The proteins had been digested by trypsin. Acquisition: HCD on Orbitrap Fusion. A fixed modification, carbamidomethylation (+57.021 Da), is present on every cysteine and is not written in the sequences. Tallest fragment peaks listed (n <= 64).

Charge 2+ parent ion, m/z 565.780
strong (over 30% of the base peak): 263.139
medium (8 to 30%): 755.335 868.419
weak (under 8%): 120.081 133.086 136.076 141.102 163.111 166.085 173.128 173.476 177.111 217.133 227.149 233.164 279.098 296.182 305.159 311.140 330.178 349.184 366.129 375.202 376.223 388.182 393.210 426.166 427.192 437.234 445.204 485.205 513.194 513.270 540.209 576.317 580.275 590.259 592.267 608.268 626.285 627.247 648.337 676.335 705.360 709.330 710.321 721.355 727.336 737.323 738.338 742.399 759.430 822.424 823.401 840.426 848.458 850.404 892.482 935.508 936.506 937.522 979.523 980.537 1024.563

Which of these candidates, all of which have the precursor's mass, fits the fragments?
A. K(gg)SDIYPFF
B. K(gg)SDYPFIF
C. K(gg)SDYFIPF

C. For the b and y ions, the match counts are 4 for A, 4 for B and 8 for C.

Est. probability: 0.99
Peak labels: 263.139 (y2); 755.335 (b5); 868.419 (b6); 608.268 (b4); 840.426 (a6); 737.323 (b5-H2O); 850.404 (b6-H2O); 120.081 (immonium F); 366.129 (internal SDY); 445.204 (b3); 727.336 (a5); 136.076 (immonium Y); 427.192 (b3-H2O); 513.194 (internal SDYF); 426.166 (internal DYF); 580.275 (a4); 279.098 (internal DY); 330.178 (b2); 166.085 (y1); 311.140 (internal YF); 590.259 (b4-H2O); 376.223 (y3)